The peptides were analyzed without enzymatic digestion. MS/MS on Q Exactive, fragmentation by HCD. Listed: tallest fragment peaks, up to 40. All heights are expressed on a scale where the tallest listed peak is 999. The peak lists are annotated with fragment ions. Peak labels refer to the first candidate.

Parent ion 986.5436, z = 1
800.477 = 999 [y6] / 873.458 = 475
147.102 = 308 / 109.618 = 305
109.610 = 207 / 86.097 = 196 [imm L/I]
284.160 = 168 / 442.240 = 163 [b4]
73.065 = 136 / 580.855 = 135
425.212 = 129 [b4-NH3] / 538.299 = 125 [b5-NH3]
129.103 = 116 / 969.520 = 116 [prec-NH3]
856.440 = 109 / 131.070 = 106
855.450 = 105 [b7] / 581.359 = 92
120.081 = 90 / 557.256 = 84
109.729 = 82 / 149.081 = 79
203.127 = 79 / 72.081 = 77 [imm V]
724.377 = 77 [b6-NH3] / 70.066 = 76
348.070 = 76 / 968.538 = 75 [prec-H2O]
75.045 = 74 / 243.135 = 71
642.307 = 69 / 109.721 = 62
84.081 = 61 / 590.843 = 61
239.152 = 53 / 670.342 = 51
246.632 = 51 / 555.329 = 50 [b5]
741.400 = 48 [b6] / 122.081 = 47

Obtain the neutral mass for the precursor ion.
Using (m/z − 1.00728) × 1, the mass is 985.536 Da.

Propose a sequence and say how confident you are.
GEVRIWNL
Reliability: 99%

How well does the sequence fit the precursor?
Computed m/z 986.5418, giving +1.8 ppm error.

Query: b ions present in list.
b4, b5, b6 and b7.